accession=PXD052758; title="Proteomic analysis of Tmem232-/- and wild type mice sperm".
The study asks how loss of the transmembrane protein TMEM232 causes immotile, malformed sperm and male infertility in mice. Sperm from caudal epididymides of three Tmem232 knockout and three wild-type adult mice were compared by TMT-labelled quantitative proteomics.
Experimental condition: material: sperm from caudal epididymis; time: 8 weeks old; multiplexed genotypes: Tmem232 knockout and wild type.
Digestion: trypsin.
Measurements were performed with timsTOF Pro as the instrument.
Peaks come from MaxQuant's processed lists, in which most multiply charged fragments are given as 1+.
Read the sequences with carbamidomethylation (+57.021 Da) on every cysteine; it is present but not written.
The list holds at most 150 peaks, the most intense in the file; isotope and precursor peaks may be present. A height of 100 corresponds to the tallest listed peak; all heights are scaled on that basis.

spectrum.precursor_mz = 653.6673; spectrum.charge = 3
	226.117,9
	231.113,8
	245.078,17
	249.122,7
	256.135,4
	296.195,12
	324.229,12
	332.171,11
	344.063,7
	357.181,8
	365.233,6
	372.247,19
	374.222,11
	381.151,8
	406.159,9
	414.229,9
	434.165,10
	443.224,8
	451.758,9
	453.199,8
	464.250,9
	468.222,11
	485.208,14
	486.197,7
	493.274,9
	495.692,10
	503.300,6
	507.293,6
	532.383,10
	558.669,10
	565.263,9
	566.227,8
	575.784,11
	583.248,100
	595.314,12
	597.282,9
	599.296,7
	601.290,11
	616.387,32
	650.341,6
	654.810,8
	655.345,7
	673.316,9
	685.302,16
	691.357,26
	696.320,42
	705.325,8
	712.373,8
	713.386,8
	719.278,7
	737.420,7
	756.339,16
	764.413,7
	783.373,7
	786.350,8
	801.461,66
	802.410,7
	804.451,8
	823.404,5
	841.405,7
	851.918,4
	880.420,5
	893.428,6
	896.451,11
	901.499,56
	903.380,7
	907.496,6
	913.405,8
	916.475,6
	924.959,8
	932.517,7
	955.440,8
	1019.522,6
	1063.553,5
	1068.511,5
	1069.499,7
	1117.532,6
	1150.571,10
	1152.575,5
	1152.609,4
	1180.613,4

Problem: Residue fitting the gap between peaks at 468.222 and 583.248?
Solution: The residue matching the gap of 115.026 is aspartate (D), residue mass 115.027.

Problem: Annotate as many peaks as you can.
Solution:
226.117 b2
468.222 b5
503.300 y4
566.227 b6-NH3
575.784 y10++
583.248 b6
616.387 y5
696.320 b7
801.461 y7
896.451 b9
932.517 y8
1063.553 y9
1150.571 y10

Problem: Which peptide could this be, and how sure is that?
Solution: PQGGQDILSMMGQLMKPK (confident, 99%)